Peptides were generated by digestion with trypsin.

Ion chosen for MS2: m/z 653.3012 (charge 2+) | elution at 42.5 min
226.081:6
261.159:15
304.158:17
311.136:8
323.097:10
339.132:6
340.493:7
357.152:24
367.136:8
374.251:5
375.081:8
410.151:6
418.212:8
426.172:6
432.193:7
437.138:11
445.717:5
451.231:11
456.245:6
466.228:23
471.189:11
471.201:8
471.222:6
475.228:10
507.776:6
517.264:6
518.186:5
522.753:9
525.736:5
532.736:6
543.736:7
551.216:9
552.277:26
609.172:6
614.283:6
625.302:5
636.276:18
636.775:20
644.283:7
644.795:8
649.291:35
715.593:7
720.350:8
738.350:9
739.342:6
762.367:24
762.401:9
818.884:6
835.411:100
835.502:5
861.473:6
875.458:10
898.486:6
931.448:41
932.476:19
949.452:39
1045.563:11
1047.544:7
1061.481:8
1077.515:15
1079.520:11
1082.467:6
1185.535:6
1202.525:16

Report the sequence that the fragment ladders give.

The precursor m/z of 653.3012 at charge 2+ translates to a neutral mass of 1304.588 Da.

y ladder from the C-terminus, baseline water + proton = 19.018:
y2 304.158: +285.140 = tentatively E + R, or V + W, order unknown
y3 451.231: +147.073 = F
y4 552.277: +101.046 = T
y5 738.350: +186.073 = W
y6 835.411: +97.061 = P
y7 949.452: +114.041 = N
y8 1077.515: +128.063 = Q
From the final y ion to the full peptide (MH+): 228.08 = tentatively M + P, or N + N, order unknown

b fragments, read from the N-terminus, starting with one proton (1.007):
b? 357.152: +356.145 = an unassigned stretch
b? 471.189: +114.037 = N

Together the steps give (228.08 Da)QNPWTF(285.140 Da), with each open stretch written as its mass.

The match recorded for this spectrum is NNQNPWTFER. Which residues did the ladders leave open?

228.08: NN, 228.086 by calculation
285.140: ER, 285.144 by calculation
Whole peptide: calculated 1304.590 Da, measured 1304.588.

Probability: 99%
Peaks accounted for: 304.158 y2 +ER | 451.231 y3 +F | 552.277 y4 +T | 738.350 y5 +W | 835.411 y6 +P | 418.212 y6^2 | 949.452 y7 +N | 475.228 y7^2 | 1077.515 y8 +Q | 357.152 b3 +NNQ | 471.189 b4 +N | 720.350 y5-H2O | 931.448 y7-H2O | 466.228 y7-H2O^2 | 551.216 b5-NH3 | 644.795 prec-NH3^2